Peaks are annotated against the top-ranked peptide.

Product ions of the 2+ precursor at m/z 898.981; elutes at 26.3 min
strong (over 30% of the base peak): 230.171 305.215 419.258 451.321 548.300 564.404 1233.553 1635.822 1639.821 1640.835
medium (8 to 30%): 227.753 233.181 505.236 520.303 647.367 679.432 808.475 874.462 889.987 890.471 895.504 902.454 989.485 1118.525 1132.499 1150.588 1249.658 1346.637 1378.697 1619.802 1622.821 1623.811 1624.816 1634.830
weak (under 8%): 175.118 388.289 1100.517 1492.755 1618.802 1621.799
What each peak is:
1233.553	b9
564.404	y2
451.321	y1
419.258	b1
548.300	b2
305.215	intact tag
679.432	y3
1118.525	b8
647.367	b3
1346.637	b10
1150.588	y8
520.303	a2
874.462	a6
890.471	parent-NH3++
1249.658	y9
989.485	b7
902.454	b6
895.504	y5
808.475	y4
1378.697	y10
1100.517	b8-H2O
Leading candidate: (tmtpro)-NEVN(-nh3)GTSEDIK(tmtpro)
Confidence: likely, 70%
Other possibilities: another sequence or form - long shot, 30%
Observed mass: 1795.947 Da

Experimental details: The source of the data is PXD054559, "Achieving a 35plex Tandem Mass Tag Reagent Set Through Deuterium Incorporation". Sample: Homo sapiens. The sample: material: cells. Protease used: trypsin. Precursors were fragmented using HCD.